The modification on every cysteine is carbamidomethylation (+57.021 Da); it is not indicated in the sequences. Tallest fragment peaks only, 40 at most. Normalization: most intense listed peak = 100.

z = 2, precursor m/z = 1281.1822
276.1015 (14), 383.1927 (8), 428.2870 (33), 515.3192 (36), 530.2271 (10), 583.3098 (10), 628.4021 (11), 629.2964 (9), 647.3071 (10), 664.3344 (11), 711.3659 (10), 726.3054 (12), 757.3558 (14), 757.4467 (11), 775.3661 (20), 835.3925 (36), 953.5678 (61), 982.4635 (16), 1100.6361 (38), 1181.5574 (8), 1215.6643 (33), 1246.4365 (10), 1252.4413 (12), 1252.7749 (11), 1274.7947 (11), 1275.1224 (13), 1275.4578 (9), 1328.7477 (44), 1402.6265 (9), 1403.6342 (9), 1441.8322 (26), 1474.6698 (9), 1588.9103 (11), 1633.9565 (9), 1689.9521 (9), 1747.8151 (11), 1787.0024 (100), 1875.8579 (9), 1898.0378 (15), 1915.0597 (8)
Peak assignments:
- y4, 428.2870
- y5, 515.3192
- y6, 628.4021
- y7, 757.4467
- y9, 953.5678
- y10, 1100.6361
- y11, 1215.6643
- y12, 1328.7477
- y13, 1441.8322
- y14, 1588.9103
- y15, 1689.9521
- y16, 1787.0024
- y17, 1915.0597
- b6, 647.3071
- b7, 775.3661
- y17-NH3, 1898.0378
- b6-CH4SO, 583.3098
- b6-H2O, 629.2964
- b7-CH4SO, 711.3659
- b7-H2O, 757.3558
- int M[+15.9949]Q, 276.1015
Peptide call: VEGTLM[+15.9949]QPTFIIDFPVEISPLAK (99%)
Formula: C119H189N25O35S
Calculated mass: 2560.3499 Da
Error: -0.0 ppm
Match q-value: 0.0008
From protein: Lysine--tRNA ligase (lysS, P73443)
Protein positions: 380-402
Observed mass: 2560.350 Da

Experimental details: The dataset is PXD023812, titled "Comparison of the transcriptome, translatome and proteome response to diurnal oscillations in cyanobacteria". organism=Synechocystis sp. PCC 6803 substr. GT-I. Sample conditions: strain: PCC 6803 substrain GT-I; material: cells; medium: BG-11; setting: turbidostat photobioreactor, artificial day-night light regime, 7% CO2. Proteins were digested with trypsin. Run on Q Exactive HF, fragmented with HCD.